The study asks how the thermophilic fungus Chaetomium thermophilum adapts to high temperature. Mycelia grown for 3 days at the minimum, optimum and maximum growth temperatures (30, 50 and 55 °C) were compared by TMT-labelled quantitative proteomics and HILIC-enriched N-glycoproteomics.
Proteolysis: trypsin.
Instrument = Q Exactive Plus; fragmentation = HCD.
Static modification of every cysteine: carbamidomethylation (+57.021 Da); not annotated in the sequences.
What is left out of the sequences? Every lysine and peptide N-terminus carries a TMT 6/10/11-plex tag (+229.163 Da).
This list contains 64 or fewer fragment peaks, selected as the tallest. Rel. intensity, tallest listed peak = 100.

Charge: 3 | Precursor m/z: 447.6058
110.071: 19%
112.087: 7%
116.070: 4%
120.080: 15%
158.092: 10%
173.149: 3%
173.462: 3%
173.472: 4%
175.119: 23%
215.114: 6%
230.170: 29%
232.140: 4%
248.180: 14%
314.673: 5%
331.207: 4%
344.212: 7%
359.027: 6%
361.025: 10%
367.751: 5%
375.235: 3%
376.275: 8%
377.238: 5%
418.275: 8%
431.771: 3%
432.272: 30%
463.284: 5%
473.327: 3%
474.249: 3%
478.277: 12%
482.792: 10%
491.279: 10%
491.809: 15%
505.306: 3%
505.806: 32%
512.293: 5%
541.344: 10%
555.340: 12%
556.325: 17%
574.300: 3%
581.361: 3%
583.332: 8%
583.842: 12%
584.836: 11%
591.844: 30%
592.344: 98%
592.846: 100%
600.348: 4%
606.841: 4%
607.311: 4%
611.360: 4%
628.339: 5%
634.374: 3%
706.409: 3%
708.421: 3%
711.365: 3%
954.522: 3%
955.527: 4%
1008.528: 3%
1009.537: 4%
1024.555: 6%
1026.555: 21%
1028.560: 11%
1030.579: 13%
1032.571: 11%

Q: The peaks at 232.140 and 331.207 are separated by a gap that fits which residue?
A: Here the gap is 99.067, a match for valine (V) with its residue mass of 99.068.

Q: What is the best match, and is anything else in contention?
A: FKEFVGR - near certain, 99%

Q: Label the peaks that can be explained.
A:
imm(R-NH3)	112.087
imm(F)	120.080
y1-NH3	158.092
y1	175.119
y2-NH3	215.114
intact tag	230.170
y2	232.140
y3	331.207
b2++	367.751
b1	377.238
b3++	432.272
y4	478.277
y6++	482.792
b4++	505.806
b5++	555.340
int. KEF	634.374

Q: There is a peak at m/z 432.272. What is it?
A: Assignment for m/z 432.272: b3++, i.e. the first 3 residues (FKE), charge 2+.

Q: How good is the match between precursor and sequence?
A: The calculated m/z is 447.6079, so the error is -4.6 ppm.

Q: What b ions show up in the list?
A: b1, b2, b3, b4 and b5.